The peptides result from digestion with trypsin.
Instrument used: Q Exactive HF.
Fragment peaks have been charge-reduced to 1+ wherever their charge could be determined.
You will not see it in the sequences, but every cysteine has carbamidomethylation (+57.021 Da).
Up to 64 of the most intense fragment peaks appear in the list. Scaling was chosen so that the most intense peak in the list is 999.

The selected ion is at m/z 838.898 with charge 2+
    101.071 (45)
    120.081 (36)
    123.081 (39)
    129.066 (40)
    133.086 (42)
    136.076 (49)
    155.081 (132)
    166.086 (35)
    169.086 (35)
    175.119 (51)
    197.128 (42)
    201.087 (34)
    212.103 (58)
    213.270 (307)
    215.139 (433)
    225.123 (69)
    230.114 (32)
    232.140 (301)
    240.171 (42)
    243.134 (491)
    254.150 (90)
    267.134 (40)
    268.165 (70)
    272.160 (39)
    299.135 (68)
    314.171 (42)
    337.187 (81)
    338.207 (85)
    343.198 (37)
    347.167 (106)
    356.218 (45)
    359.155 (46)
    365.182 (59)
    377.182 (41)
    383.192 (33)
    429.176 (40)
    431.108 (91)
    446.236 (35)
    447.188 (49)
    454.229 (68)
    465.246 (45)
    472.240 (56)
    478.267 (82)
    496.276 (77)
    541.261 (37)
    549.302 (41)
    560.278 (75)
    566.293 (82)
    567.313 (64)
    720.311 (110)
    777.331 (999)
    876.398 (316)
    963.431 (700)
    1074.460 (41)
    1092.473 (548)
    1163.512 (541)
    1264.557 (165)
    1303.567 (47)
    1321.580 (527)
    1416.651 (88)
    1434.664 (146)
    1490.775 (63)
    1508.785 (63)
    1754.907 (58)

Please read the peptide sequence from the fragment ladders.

A neutral mass of 1675.781 Da follows from the precursor at m/z 838.898 with charge 2+.

We read the y series from the C-terminus, starting from water plus a proton (19.018):
y1 175.119: +156.101 = R
y2 232.140: +57.021 = G
y3 347.167: +115.027 = D
y4 446.236: +99.069 = V
y5 560.278: +114.042 = N
y6 720.311: +160.033 = C(+57.02)
y7 777.331: +57.020 = G
y8 876.398: +99.067 = V
y9 963.431: +87.033 = S
y10 1092.473: +129.042 = perhaps E
y11 1163.512: +71.039 = A
y12 1264.557: +101.045 = T
y13 1321.580: +57.023 = G
y14 1434.664: +113.084 = L/I
Taking the last y ion from MH+ leaves 242.12 = a gap that could be E + L/I, or K + N

b-ion series, N-terminus onward, starting at 1.007 (a proton):
b2 243.134: +242.127 = a gap that could be E + L/I, or K + N
b3 356.218: +113.084 = L/I

Combined: (242.127 Da)LGTA(129.042 Da)SVGCNVDGR. These steps give only the mass of each gap. Each L may be isoleucine.

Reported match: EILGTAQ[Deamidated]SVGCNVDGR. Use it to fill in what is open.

- EI: calculated 242.127, observed 242.127
- Q[Deamidated]: calculated 129.043, observed 129.042
Peptide mass: 1675.784 Da (calculated).

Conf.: 99%
Fragment matches: y(1) = 175.12; y(2) = 232.14; y(3) = 347.17; y(4) = 446.24; y(5) = 560.28; y(6) = 720.31; y(7) = 777.33; y(8) = 876.40; y(9) = 963.43; y(10) = 1092.47; y(11) = 1163.51; y(12) = 1264.56; y(13) = 1321.58; y(14) = 1434.66; b(2) = 243.13; b(3) = 356.22; y(10)-H2O = 1074.46; y(13)-H2O = 1303.57; y(14)-H2O = 1416.65; b(2)-H2O = 225.12; b(3)-H2O = 338.21; b(5)-H2O = 496.28; b(6)-H2O = 567.31; a(2) = 215.14; int AQ[Deamidated] = 201.09; int GTA-H2O = 212.10; int GTA = 230.11; int LGT-H2O = 254.15; int LGT = 272.16; int LGTA = 343.20; int GTAQ[Deamidated] = 359.16